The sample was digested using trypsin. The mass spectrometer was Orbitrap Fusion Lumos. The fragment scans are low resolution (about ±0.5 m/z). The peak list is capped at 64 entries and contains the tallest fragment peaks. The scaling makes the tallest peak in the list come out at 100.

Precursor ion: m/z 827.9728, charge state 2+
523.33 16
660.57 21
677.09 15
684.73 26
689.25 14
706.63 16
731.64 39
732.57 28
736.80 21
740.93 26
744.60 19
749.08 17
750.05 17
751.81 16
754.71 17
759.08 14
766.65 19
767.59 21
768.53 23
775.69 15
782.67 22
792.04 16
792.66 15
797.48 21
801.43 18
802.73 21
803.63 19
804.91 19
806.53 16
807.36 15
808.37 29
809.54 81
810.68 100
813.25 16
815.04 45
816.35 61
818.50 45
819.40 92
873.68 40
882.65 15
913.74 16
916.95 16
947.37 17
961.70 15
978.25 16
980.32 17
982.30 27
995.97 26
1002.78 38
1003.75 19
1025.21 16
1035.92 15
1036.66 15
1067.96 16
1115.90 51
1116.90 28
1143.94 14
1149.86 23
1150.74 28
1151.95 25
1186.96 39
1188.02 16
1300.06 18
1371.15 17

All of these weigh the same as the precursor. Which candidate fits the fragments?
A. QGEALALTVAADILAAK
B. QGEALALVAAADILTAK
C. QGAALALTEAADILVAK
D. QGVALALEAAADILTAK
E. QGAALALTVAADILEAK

D: QGVALALEAAADILTAK. Matched b and y ions: 1 for A, 6 for B, 1 for C, 11 for D and 2 for E.

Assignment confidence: 99%
Ions assigned: 660.57 is y6, 731.64 is y7, 782.67 is b8, 802.73 is y8, 819.40 is prec-H2O++, 873.68 is y9, 1002.78 is y10, 1003.75 is y10 M+1, 1115.90 is y11, 1116.90 is y11 M+1, 1186.96 is y12, 1188.02 is y12 M+1, 1300.06 is y13